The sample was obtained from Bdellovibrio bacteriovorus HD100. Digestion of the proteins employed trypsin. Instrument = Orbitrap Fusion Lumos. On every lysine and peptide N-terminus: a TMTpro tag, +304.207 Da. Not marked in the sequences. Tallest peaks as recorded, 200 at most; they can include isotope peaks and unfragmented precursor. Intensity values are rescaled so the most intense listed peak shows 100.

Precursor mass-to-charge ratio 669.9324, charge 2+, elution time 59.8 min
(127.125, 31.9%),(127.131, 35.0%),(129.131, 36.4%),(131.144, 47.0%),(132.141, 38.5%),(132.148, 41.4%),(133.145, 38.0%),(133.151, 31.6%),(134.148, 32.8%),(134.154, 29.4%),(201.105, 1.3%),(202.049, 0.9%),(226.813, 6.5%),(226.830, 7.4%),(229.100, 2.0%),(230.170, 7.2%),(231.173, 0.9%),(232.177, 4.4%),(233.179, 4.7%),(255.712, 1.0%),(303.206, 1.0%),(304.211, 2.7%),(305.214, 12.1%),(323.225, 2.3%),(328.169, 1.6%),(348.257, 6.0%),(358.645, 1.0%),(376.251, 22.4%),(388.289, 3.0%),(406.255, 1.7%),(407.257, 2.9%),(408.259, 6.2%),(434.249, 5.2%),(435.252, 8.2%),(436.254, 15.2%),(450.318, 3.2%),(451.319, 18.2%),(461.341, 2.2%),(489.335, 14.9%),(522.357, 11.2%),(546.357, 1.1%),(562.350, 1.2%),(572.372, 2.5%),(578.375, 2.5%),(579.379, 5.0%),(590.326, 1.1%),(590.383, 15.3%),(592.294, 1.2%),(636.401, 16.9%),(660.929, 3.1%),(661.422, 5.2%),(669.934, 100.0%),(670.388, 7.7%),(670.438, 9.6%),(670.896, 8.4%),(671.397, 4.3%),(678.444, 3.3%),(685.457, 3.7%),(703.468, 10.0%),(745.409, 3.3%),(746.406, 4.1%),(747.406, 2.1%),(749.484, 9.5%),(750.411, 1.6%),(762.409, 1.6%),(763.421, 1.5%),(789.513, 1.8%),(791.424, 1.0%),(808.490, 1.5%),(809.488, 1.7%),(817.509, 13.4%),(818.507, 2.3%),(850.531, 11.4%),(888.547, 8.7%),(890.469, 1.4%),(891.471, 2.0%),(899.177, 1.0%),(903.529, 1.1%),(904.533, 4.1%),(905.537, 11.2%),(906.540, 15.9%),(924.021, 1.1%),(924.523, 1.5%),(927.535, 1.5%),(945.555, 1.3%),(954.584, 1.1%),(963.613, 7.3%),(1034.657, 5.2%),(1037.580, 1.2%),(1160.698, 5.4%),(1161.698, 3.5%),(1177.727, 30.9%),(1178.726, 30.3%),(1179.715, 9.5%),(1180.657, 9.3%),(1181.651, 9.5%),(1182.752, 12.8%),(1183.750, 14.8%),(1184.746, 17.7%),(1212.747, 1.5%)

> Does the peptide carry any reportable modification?
Nope.

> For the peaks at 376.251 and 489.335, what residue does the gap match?
Spacing 113.084 -> leucine or isoleucine (L/I), residue mass 113.084.

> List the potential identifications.
ALTLNAK (99%)

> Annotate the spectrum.
127.125 -> tag reporter, 127.131 -> tag reporter, 129.131 -> tag reporter, 131.144 -> tag reporter, 132.141 -> tag reporter, 132.148 -> tag reporter, 133.145 -> tag reporter, 133.151 -> tag reporter, 134.148 -> tag reporter, 134.154 -> tag reporter, 305.214 -> tag ion, 348.257 -> a1, 376.251 -> b1, 451.319 -> y1, 461.341 -> a2, 489.335 -> b2, 522.357 -> y2, 572.372 -> b3-H2O, 590.383 -> b3, 636.401 -> y3, 660.929 -> parent-H2O++, 661.422 -> parent-NH3++, 669.934 -> parent++, 670.438 -> parent++ 13C, 685.457 -> b4-H2O, 703.468 -> b4, 749.484 -> y4, 789.513 -> a5, 817.509 -> b5, 818.507 -> b5 13C, 850.531 -> y5, 888.547 -> b6, 963.613 -> y6

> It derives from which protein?
Uncharacterized protein (Bd3023, Q6MIX2), residues 70 to 76.